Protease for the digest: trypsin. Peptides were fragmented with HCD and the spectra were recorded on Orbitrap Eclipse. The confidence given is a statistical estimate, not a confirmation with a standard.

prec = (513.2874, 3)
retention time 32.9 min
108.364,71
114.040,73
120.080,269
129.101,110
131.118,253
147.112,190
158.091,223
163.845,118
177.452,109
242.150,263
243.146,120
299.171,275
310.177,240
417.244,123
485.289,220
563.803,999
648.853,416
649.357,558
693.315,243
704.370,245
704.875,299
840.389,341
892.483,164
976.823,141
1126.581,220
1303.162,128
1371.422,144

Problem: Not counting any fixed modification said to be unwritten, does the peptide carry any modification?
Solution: Modifications to report: none.

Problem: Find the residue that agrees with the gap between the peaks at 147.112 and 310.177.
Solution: Measured gap 163.065 versus residue mass 163.063: a match to tyrosine (Y).

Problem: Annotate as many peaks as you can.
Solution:
147.112  y1
310.177  y2
892.483  y7
563.803  y9++
648.853  y11++
242.150  b2
299.171  b3
129.101  y1-H2O
704.370  y12-NH3++
649.357  y11++ iso1
704.875  y12-NH3++ iso1

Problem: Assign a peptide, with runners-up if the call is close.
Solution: IQGIPHLRPSEYK - very high

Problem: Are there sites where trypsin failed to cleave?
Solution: Count: 0.

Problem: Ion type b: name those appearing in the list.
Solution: b2 and b3.

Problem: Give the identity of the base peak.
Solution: m/z 563.803 represents y9++, namely the last 9 residues (PHLRPSEYK), charge 2+.

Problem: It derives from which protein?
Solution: Large ribosomal subunit protein eL34z (RPL34A, Q42351), residues 51 to 63 (not unique: other genes encoding it, 1).